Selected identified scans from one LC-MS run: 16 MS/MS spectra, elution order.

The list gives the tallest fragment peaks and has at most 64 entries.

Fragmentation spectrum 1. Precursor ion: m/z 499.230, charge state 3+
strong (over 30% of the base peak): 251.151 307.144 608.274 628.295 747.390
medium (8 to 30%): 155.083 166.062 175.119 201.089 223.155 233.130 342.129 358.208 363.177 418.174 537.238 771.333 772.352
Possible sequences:
1. TGKPDEPYATEC(+57.02)K (0.90)
Protein: TNase-like domain-containing protein (THAPSDRAFT_20637, B8BT62); Location: 407-419; Neutral mass: 1494.668 Da
Peak annotations: 307.144 = y2 +C(+57.02)K, 537.238 = y4 +TE, 608.274 = y5 +A, 771.333 = y6 +Y, 628.295 = b6, 363.177 = b7 2+ +P, 418.174 = y3-H2O, 342.129 = int(PDE)

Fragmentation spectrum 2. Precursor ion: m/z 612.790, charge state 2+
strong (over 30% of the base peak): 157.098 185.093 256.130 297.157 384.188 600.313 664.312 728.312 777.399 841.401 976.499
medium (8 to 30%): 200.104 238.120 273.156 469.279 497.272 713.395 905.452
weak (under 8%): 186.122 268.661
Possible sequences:
1. SPAQLGTTM(+15.99)M(+15.99)R (0.90)
Protein: Succinate--CoA ligase [ADP-forming] subunit alpha, mitochondrial (SCS2, B8C013); Location: 283-293; Neutral mass: 1223.565 Da
Peak annotations: 728.312 = y6, 841.401 = y7 +L, 185.093 = b2 +SP, 256.130 = b3 +A, 384.188 = b4 +Q, 497.272 = b5 +L, 664.312 = y6-CH4SO, 777.399 = y7-CH4SO, 905.452 = y8-CH4SO, 238.120 = b3-H2O, 157.098 = a2, 469.279 = a5, 200.104 = int(AQ), 297.157 = int(PAQ)

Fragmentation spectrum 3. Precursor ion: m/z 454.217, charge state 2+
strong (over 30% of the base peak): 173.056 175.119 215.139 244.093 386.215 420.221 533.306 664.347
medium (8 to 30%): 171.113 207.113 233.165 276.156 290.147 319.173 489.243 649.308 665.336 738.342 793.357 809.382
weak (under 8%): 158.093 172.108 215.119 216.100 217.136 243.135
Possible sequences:
1. DGAMITSGR (0.99)
Protein: Uncharacterized protein (THAPSDRAFT_268713, B8BZQ3); Location: 50-58; Neutral mass: 906.419 Da
Peak annotations: 175.119 = y1 +R, 319.173 = y3 +SG, 420.221 = y4 +T, 533.306 = y5 +I, 664.347 = y6 +M, 173.056 = b2 +DG, 244.093 = b3 +A, 158.093 = y1-NH3, 216.100 = a3, 215.139 = int(IT)

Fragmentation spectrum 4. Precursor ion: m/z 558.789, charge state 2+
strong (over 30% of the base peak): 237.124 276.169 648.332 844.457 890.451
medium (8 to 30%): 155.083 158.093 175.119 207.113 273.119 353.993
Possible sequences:
1. GTNPVTGVDTR (0.90)
Neutral mass: 1115.563 Da
Peak annotations: 175.119 = y1 +R, 276.169 = y2 +T, 648.332 = y6, 844.457 = y8 +PV, 273.119 = b3 +GTN, 158.093 = y1-NH3

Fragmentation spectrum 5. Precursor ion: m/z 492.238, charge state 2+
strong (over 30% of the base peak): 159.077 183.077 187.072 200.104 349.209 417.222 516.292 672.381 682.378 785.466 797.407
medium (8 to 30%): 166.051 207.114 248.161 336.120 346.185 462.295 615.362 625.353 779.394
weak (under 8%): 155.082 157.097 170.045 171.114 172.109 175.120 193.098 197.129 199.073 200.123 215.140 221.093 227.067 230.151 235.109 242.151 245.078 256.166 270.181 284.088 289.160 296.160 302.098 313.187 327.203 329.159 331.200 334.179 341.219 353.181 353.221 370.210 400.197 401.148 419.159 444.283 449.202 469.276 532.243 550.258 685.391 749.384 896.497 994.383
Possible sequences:
1. GEDGYLTTK (0.99)
Protein: Chitin-binding type-1 domain-containing protein (THAPS_12594, B5YLV4); Location: 278-286; Neutral mass: 982.461 Da
Peak annotations: 248.161 = y2 +TK, 349.209 = y3 +T, 462.295 = y4 +L, 625.353 = y5 +Y, 313.187 = y5 2+, 682.378 = y6 +G, 797.407 = y7 +D, 187.072 = b2 +GE, 302.098 = b3 +D, 230.151 = y2-H2O, 331.200 = y3-H2O, 444.283 = y4-H2O, 779.394 = y7-H2O, 284.088 = b3-H2O, 159.077 = a2, 334.179 = int(GYL), 336.120 = int(DGY), 449.202 = int(DGYL)

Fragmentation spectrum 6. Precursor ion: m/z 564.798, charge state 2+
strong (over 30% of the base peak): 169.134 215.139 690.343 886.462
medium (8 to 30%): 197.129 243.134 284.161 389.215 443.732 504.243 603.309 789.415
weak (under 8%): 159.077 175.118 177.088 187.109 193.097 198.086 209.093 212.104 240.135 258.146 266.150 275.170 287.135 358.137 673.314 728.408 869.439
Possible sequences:
1. LEPVSVDNQK (0.99)
Protein: PsbP C-terminal domain-containing protein (THAPSDRAFT_2770, B8BVA7); Location: 226-235; Neutral mass: 1127.581 Da
Peak annotations: 275.170 = y2 +QK, 389.215 = y3 +N, 504.243 = y4 +D, 603.309 = y5 +V, 690.343 = y6 +S, 789.415 = y7 +V, 886.462 = y8 +P, 443.732 = y8 2+, 243.134 = b2 +LE, 258.146 = y2-NH3, 673.314 = y6-NH3, 869.439 = y8-NH3, 215.139 = a2, 169.134 = int(PV-CO), 187.109 = int(VS), 197.129 = int(PV), 266.150 = int(PVS-H2O), 284.161 = int(PVS), 358.137 = int(DNQ)

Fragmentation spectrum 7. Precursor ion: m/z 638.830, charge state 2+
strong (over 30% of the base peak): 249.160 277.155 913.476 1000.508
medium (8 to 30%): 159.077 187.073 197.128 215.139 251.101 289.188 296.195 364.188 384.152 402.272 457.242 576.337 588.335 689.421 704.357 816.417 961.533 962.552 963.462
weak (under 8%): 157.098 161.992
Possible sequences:
1. LYSPNNGEGVVK (0.90)
Neutral mass: 1275.645 Da
Peak annotations: 402.272 = y4, 588.335 = y6 +GE, 816.417 = y8 +NN, 913.476 = y9 +P, 457.242 = y9 2+, 1000.508 = y10 +S, 277.155 = b2 +LY, 364.188 = b3 +S, 249.160 = a2, 157.098 = int(GV), 159.077 = int(GE-CO), 187.073 = int(GE), 251.101 = int(YS)

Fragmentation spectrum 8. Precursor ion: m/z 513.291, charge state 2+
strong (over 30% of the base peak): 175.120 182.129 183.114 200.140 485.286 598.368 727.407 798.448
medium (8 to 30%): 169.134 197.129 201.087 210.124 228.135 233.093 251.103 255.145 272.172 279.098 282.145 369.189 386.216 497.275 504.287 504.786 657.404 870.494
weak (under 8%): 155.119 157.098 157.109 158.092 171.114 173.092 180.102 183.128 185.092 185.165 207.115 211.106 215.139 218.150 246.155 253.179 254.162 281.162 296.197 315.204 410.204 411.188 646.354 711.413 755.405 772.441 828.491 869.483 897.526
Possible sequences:
1. QVAELVNPR (0.99)
Neutral mass: 1024.567 Da
Peak annotations: 175.120 = y1 +R, 272.172 = y2 +P, 386.216 = y3 +N, 485.286 = y4 +V, 598.368 = y5 +L, 727.407 = y6 +E, 798.448 = y7 +A, 897.526 = y8 +V, 228.135 = b2 +QV, 157.109 = y1-H2O, 158.092 = y1-NH3, 254.162 = y2-H2O, 255.145 = y2-NH3, 369.189 = y3-NH3, 210.124 = b2-H2O, 211.106 = b2-NH3, 281.162 = b3-H2O, 282.145 = b3-NH3, 410.204 = b4-H2O, 411.188 = b4-NH3, 200.140 = a2, 504.287 = precursor-H2O 2+, 171.114 = int(VA), 173.092 = int(AE-CO), 201.087 = int(AE), 504.786 = precursor-H2O 2+ isotope

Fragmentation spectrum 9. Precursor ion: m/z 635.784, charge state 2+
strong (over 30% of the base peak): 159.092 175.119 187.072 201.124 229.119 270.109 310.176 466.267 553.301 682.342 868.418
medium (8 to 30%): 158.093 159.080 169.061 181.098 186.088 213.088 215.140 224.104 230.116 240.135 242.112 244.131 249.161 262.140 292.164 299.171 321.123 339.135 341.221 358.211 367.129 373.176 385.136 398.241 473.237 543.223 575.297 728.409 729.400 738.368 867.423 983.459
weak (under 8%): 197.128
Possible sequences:
1. EGTDWESGVYK (0.99)
Protein: SUMO-conjugating enzyme UBC9 (THAPSDRAFT_21811, B8BY49); Location: 51-61; Neutral mass: 1269.553 Da
Peak annotations: 310.176 = y2 +YK, 466.267 = y4 +GV, 553.301 = y5 +S, 682.342 = y6 +E, 868.418 = y7 +W, 983.459 = y8 +D, 187.072 = b2 +EG, 292.164 = y2-H2O, 169.061 = b2-H2O, 270.109 = b3-H2O, 385.136 = b4-H2O, 244.131 = int(SGV), 373.176 = int(ESGV), 159.092 = imm(W)

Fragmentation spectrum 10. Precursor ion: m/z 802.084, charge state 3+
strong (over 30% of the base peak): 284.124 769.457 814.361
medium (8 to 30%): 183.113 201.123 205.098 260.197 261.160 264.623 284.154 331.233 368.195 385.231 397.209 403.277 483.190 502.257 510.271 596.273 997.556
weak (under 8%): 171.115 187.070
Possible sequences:
1. FGYDLIPGELSTNDIPNGVAAIK (0.90)
Protein: Fucoxanthin-chlorophyll a-c binding protein, plastid (Lhcf11, B8BVI1); Location: 88-110; Neutral mass: 2403.230 Da
Peak annotations: 260.197 = y2 +IK, 331.233 = y3 +A, 769.457 = y8, 385.231 = y8 2+, 997.556 = y10 +DI, 205.098 = b2 +FG, 483.190 = b4 +YD, 596.273 = b5 +L, 171.115 = int(VA), 183.113 = int(LS-H2O), 187.070 = int(GE), 201.123 = int(LS), 284.124 = int(PGE), 368.195 = int(PNGV), 397.209 = int(IPGE), 510.271 = int(PNGVAA)

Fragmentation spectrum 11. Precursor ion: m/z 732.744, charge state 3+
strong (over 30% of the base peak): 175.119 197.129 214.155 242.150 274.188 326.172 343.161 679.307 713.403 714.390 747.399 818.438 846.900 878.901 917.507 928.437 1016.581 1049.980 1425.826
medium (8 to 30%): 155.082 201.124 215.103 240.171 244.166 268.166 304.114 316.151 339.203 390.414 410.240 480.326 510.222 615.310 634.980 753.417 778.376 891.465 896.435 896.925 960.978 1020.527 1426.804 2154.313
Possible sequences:
1. QLTSDILPGIAAVVASSSNKPK (0.90)
Protein: SOUL heme-binding protein (THAPSDRAFT_22096, B8C108); Location: 157-178; Neutral mass: 2195.210 Da
Peak annotations: 244.166 = y2 +PK, 747.399 = y7, 818.438 = y8 +A, 917.507 = y9 +V, 1016.581 = y10 +V, 713.403 = y15 2+, 242.150 = b2 +QL, 326.172 = b3-NH3, 753.417 = b7-H2O, 214.155 = a2, 268.166 = int(LPG), 304.114 = int(TSD), 316.151 = int(SDI), 339.203 = int(PGIA), 410.240 = int(PGIAA)

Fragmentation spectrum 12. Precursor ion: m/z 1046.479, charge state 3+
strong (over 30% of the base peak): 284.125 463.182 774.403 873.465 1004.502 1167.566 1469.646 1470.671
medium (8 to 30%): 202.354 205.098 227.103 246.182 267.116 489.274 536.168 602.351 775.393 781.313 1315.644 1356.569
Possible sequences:
1. GFEEIINGEHDDLPEGAFYMVGDINEVK (0.90)
Protein: ATP synthase subunit beta (THAPS_41256, B5YP88); Location: 465-492; Neutral mass: 3136.415 Da
Peak annotations: 246.182 = y2 +VK, 489.274 = y4 +NE, 602.351 = y5 +I, 774.403 = y7 +GD, 873.465 = y8 +V, 1004.502 = y9 +M, 1167.566 = y10 +Y, 205.098 = b2 +GF, 463.182 = b4 +EE, 1356.569 = b12, 1469.646 = b13 +L, 227.103 = int(PE), 284.125 = int(PEG)

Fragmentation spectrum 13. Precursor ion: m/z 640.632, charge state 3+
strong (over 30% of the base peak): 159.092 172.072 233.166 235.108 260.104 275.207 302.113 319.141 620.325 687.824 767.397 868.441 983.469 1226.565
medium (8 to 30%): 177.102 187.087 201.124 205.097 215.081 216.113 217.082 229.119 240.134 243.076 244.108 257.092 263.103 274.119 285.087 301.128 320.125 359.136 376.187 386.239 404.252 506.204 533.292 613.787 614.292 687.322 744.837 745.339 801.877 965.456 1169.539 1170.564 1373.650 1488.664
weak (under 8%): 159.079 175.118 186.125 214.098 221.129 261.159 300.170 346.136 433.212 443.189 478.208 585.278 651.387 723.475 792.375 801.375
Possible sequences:
1. NGFIDFGWDTFSEEKK (0.99)
Protein: Uncharacterized protein (THAPSDRAFT_270233, B8CFG4); Location: 150-165; Neutral mass: 1918.874 Da
Peak annotations: 275.207 = y2 +KK, 404.252 = y3 +E, 533.292 = y4 +E, 620.325 = y5 +S, 767.397 = y6 +F, 868.441 = y7 +T, 983.469 = y8 +D, 1169.539 = y9 +W, 585.278 = y9 2+, 1226.565 = y10 +G, 613.787 = y10 2+, 1373.650 = y11 +F, 687.322 = y11 2+, 1488.664 = y12 +D, 744.837 = y12 2+, 801.375 = y13 2+ +I, 172.072 = b2 +NG, 319.141 = b3 +F, 386.239 = y3-H2O, 965.456 = y8-H2O, 792.375 = y13-H2O 2+, 301.128 = b3-H2O, 302.113 = b3-NH3, 177.102 = int(GF-CO), 201.124 = int(ID-CO), 205.097 = int(GF), 216.113 = int(GW-CO), 217.082 = int(DT), 229.119 = int(ID), 233.166 = int(FI-CO), 235.108 = int(FS), 244.108 = int(GW), 261.159 = int(FI), 263.103 = int(DF), 320.125 = int(DFG), 359.136 = int(GWD), 376.187 = int(FID), 506.204 = int(DFGW), 159.092 = imm(W), 614.292 = y10 2+ isotope, 687.824 = y11 2+ isotope, 745.339 = y12 2+ isotope

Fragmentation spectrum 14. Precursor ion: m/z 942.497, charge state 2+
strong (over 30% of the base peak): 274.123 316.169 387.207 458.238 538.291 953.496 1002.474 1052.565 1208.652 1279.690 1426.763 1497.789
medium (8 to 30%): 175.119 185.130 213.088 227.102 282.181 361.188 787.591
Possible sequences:
1. AAMLAFAGVVTQSVLYDK (0.90)
Protein: Fucoxanthin chlorophyll a/c light-harvesting protein, lhcr type (Lhcr14, B8C0K4); Location: 181-198; Neutral mass: 1882.979 Da
Peak annotations: 538.291 = y4, 953.496 = y8, 1052.565 = y9 +V, 1208.652 = y11 +GV, 1279.690 = y12 +A, 1426.763 = y13 +F, 1497.789 = y14 +A, 274.123 = b3 +AAM, 387.207 = b4 +L, 458.238 = b5 +A, 185.130 = int(LA), 316.169 = int(AML)

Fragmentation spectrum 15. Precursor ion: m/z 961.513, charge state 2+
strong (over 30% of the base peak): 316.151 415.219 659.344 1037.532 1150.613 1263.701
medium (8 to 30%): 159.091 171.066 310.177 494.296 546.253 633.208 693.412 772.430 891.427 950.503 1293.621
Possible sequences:
1. SDLVMLLISDAAQAALYK (0.90)
Protein: Ketol-acid reductoisomerase, chloroplastic (THAPSDRAFT_23228, B8C486); Location: 143-160; Neutral mass: 1921.011 Da
Peak annotations: 310.177 = y2 +YK, 494.296 = y4 +AL, 950.503 = y9, 1037.532 = y10 +S, 1150.613 = y11 +I, 1263.701 = y12 +L, 316.151 = b3 +SDL, 415.219 = b4 +V, 659.344 = b6 +ML, 772.430 = b7 +L

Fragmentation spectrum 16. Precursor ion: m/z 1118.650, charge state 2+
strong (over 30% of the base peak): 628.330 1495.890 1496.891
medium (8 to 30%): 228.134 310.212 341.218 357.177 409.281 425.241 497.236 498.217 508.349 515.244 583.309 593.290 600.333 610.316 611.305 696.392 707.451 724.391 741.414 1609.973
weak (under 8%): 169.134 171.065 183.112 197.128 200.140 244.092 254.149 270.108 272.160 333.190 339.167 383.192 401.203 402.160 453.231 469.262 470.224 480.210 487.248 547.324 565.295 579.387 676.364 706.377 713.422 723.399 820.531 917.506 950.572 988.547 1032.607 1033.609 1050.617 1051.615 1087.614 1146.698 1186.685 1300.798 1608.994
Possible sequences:
1. IGTENLIPVLVVAGALETLWK (0.99)
Protein: Fucoxanthin chl a/c light-harvesting protein, major type (Lhcf10, B5YM25); Location: 106-126; Neutral mass: 2235.285 Da
Peak annotations: 333.190 = y2 +WK, 547.324 = y4 +TL, 676.364 = y5 +E, 917.506 = y8 +GAL, 988.547 = y9 +A, 1087.614 = y10 +V, 1186.685 = y11 +V, 1495.890 = y14 +PVL, 1033.609 = y19 2+, 272.160 = b3 +IGT, 401.203 = b4 +E, 515.244 = b5 +N, 628.330 = b6 +L, 741.414 = b7 +I, 1050.617 = b10 +PVL, 254.149 = b3-H2O, 383.192 = b4-H2O, 497.236 = b5-H2O, 498.217 = b5-NH3, 610.316 = b6-H2O, 611.305 = b6-NH3, 723.399 = b7-H2O, 724.391 = b7-NH3, 1032.607 = b10-H2O, 487.248 = a5, 600.333 = a6, 713.422 = a7, 169.134 = int(PV-CO), 197.128 = int(PV), 200.140 = int(NL-CO), 228.134 = int(NL), 244.092 = int(EN), 310.212 = int(IPV), 339.167 = int(ENL-H2O), 341.218 = int(NLI), 357.177 = int(ENL), 402.160 = int(GTEN), 409.281 = int(PVLV), 508.349 = int(PVLVV), 579.387 = int(PVLVVA), 1051.615 = b10 isotope, 1496.891 = y14 isotope

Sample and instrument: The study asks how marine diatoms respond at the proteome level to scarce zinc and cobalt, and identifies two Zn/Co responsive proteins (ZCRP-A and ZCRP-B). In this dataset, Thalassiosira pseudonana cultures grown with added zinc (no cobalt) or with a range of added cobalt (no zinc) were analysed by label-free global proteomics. The digest was prepared with trypsin. The spectra were recorded on Q Exactive.